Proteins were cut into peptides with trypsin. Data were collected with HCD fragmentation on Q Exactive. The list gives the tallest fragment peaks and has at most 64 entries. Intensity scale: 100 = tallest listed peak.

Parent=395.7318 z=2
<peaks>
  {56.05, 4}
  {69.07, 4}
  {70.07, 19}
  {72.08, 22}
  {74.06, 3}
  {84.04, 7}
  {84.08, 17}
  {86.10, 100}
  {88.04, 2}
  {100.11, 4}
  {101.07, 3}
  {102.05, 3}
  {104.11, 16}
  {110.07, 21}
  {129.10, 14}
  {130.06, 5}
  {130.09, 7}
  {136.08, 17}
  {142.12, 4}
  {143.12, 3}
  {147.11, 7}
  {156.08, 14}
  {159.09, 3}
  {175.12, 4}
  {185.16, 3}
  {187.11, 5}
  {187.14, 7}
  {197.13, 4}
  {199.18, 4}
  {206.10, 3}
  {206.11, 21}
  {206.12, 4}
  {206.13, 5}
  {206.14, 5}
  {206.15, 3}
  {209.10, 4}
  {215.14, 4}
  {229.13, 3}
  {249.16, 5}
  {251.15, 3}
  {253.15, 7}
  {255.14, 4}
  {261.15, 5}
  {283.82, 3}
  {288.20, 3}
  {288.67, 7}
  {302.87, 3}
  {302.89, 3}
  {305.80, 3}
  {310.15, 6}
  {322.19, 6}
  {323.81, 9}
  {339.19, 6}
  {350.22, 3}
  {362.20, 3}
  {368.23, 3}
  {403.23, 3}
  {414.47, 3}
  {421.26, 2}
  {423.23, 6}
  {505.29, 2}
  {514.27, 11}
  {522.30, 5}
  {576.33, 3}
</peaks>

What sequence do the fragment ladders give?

The precursor at m/z 395.7318 with charge 2+ has a neutral mass of 789.449 Da.

With water plus a proton (19.018) as the starting point, the y ladder from the C-terminus reads:
y1 156.08: +137.06 = H
y2 255.14: +99.06 = V
y3 368.23: +113.09 = L/I
y4 505.29: +137.06 = H
y5 576.33: +71.04 = A
From the final y ion to the full peptide (MH+): 214.13 = possibly L/I + T

Reading the b ions from the N-terminus, with a proton (1.007) as the start:
b2 215.14: +214.13 = possibly L/I + T
b4 423.23: +208.09 = possibly A + H
Step from the final b ion to the whole peptide (MH+ - H2O): 349.22 = a gap, left open

Putting the steps together: {214.13}AHLVH. This is not a full sequence. I and L are not distinguished.

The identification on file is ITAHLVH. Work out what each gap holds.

IT accounts for the 214.13 gap (calc. 214.132).
Its calculated mass is 789.450 Da, and the precursor gives 789.449.

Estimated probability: 0.99
Peak annotations:
ion	m/z
y1	156.08
y2	255.14
y3	368.23
y4	505.29
y4²⁺	253.15
y5	576.33
y5²⁺	288.67
y6²⁺	339.19
b2	215.14
b4	423.23
y3-H2O	350.22
b2-H2O	197.13
a2	187.14
internal AH	209.10
internal HL	251.15
internal TAH	310.15
internal AHL	322.19
internal AHLV	421.26
immonium V	72.08
immonium T	74.06
immonium L/I	86.10
immonium H	110.07